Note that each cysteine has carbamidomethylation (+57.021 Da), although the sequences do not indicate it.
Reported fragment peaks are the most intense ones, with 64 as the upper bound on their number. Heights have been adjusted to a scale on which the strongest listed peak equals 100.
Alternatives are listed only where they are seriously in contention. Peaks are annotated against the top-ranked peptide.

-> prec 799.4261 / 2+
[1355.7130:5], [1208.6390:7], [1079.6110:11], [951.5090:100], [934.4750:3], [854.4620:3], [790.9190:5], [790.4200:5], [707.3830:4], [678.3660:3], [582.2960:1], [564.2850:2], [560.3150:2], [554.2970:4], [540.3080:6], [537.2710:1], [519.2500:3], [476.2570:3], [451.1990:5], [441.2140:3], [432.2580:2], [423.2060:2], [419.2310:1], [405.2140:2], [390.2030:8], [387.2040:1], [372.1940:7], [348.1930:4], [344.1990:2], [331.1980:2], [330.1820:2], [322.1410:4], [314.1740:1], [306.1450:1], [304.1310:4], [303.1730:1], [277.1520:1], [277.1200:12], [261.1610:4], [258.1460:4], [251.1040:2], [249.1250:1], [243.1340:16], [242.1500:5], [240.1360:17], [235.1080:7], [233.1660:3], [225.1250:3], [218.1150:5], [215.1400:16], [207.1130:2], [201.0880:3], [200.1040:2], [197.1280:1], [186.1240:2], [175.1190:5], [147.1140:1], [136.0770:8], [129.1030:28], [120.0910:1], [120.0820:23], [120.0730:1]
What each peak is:
  175.1190 y(1)
  432.2580 y(4)
  560.3150 y(5)
  707.3830 y(6)
  854.4620 y(7)
  951.5090 y(8)
  476.2570 y(8)^2+
  1079.6110 y(9)
  540.3080 y(9)^2+
  1208.6390 y(10)
  1355.7130 y(11)
  678.3660 y(11)^2+
  243.1340 b(2)
  390.2030 b(3)
  519.2500 b(4)
  934.4750 y(8)-NH3
  225.1250 b(2)-H2O
  372.1940 b(3)-H2O
  215.1400 a(2)
  790.4200 parent-H2O^2+
  790.9190 parent-NH3^2+
  233.1660 int(LF-CO)
  240.1360 int(EK-H2O)
  249.1250 int(FE-CO)
  258.1460 int(EK)
  261.1610 int(LF)
  277.1200 int(FE)
  387.2040 int(FEK-H2O)
  405.2140 int(FEK)
  423.2060 int(FFQ)
  120.0820 imm F
Suggested sequence: ELFEKPFFQSVAR
Estimated confidence: 0.99
Other contenders: n/a
Modifications: none
Molecular formula: C76H112N18O20
Theoretical neutral mass: 1596.8300 Da
Share of listed intensity explained: 73%
Observed mass: 1596.838 Da
Residues whose order the peaks leave open: E1-L2, S10-A12

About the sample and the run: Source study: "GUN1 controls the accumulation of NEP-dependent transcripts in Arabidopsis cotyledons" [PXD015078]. Sample from Arabidopsis thaliana. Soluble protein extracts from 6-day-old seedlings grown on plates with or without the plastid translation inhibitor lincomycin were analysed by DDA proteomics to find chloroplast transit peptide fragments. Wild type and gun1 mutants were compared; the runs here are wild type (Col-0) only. Sample details: strain: Col-0; genotype: wild type; material: seedlings (cotyledons); treatment: none (no lincomycin); time: 6 days after sowing; extract: soluble protein fraction. The peptides come from proteins digested with trypsin. Source instrument: Q Exactive.